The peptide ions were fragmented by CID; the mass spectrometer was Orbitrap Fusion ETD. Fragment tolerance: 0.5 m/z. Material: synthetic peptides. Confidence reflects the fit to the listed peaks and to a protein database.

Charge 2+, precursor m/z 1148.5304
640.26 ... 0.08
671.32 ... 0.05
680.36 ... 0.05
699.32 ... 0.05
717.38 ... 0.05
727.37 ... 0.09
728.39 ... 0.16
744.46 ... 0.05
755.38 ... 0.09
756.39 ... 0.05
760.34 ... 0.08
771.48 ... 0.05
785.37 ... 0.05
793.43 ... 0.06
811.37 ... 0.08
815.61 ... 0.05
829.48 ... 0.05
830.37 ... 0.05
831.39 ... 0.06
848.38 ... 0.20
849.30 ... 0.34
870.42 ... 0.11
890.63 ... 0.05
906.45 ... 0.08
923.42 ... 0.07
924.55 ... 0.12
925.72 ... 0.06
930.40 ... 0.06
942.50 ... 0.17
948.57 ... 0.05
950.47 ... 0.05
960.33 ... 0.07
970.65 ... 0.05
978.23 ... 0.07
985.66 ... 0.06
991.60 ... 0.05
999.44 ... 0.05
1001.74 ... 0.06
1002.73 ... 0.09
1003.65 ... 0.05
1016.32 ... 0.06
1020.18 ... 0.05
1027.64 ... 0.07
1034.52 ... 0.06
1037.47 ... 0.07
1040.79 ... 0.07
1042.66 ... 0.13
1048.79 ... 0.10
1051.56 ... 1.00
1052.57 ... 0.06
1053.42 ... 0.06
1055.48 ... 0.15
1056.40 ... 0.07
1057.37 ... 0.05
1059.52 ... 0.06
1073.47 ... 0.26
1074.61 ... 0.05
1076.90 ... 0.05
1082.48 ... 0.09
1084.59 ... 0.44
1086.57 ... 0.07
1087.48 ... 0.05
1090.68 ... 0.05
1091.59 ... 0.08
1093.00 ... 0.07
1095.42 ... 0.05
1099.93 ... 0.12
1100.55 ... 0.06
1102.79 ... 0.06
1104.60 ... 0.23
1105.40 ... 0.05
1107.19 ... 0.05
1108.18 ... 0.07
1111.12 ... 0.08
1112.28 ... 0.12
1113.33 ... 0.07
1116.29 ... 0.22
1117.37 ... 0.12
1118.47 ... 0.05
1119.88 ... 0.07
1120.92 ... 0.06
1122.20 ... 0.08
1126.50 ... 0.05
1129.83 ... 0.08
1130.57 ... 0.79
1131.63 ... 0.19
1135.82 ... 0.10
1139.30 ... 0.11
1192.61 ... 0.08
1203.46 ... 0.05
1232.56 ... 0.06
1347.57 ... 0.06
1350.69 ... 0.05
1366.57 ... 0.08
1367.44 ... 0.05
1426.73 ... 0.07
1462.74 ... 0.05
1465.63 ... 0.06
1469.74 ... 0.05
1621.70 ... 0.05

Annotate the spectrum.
{"y5": 640.26, "y6 +D": 755.38, "y7 +D": 870.42, "y10 +FAD": 1203.46, "y11 +Y": 1366.57, "y12 +V": 1465.63, "y14 +GV": 1621.70, "y14^2": 811.37, "y19^2": 1051.56, "y20^2 +P": 1099.93, "b9": 831.39, "b10 +V": 930.40, "b14": 1426.73, "y19-H2O^2": 1042.66, "precursor-H2O^2": 1139.30, "y6+i": 756.39, "y11+i": 1367.44}

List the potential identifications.
PPPPGTQGVVYFADDDNTYSR (near certain)

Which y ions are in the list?
y5, y6, y7, y10, y11, y12, y14, y19 and y20.

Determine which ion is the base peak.
m/z 1051.56 is assigned as y19^2, that is, the last 19 residues (PPGTQGVVYFADDDNTYSR), charge 2+.

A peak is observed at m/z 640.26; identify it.
The ion observed at m/z 640.26 is y5. It represents the last 5 residues (NTYSR), charge 1+.

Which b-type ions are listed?
b9, b10 and b14.